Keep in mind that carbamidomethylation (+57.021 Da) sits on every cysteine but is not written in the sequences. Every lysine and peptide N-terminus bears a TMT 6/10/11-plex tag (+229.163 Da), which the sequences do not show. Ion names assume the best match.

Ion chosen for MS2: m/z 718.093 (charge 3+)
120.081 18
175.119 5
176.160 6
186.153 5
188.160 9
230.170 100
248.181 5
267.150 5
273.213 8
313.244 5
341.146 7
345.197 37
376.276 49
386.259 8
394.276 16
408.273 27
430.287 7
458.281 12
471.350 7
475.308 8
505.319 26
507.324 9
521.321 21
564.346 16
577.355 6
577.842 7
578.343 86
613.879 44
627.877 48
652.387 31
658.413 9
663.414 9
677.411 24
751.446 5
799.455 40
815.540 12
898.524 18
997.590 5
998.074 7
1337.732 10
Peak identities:
120.08 → F immonium
230.17 → tag ion
341.15 → internal PEN
345.20 → b1
376.28 → y1
408.27 → b3(2+)
430.29 → a2
458.28 → b2
471.35 → internal LK
505.32 → y2
521.32 → b5(2+)
578.34 → b6(2+)
627.88 → b7(2+)
652.39 → y3
677.41 → b8(2+)
799.46 → y4
815.54 → b3
898.52 → y5
997.59 → y6
1337.73 → y9
Assignment: DLKPENVVFFEK - firm
Calculated mass: 2151.2548 Da
Cleavages seen: 10 of 11
Source protein: SNF-related serine/threonine-protein kinase (Snrk, Q8VDU5)
Residues: 139-150
Taxon: Mus musculus
Order not fixed by the main ion series: P4-E5

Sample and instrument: The biological source of the sample is Mus musculus. enzyme=trypsin. Instrument = Q Exactive; fragmentation = HCD.